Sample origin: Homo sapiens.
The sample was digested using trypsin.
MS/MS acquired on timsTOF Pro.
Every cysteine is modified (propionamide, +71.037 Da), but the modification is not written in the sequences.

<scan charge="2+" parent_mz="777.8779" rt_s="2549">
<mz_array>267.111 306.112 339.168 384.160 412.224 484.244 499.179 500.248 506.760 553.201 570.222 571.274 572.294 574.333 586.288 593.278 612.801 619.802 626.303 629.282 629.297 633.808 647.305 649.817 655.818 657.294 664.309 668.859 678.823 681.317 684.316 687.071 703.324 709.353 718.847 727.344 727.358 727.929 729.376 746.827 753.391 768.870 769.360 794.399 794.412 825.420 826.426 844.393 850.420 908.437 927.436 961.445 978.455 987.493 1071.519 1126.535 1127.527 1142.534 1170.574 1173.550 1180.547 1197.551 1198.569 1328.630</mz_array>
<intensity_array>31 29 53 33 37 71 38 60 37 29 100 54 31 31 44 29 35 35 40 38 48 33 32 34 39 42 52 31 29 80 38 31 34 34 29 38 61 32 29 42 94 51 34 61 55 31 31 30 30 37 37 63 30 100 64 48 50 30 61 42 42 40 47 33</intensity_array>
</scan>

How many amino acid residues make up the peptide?
Number of residues: 14.

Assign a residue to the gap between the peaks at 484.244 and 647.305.
The observed gap, 163.061, agrees with the residue mass of tyrosine (Y), 163.063.

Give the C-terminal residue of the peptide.
Lysine, written K.

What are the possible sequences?
- TPGEVYNLATCSTK	firm

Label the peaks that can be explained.
| m/z | ion |
|---|---|
| 484.244 | b5 |
| 629.297 | b6-H2O |
| 647.305 | b6 |
| 664.309 | y6-NH3 |
| 678.823 | y12(2+) |
| 681.317 | y6 |
| 718.847 | y13-NH3(2+) |
| 727.358 | y13(2+) |
| 768.870 | p-H2O(2+) |
| 769.360 | p-NH3(2+) |
| 794.412 | y7 |
| 908.437 | y8 |
| 1071.519 | y9 |
| 1170.574 | y10 |

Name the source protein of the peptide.
Neuronal pentraxin-1 (NPTX1, Q15818), residues 387 to 400.

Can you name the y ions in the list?
y6, y7, y8, y9, y10, y12 and y13.

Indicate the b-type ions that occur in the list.
b5 and b6.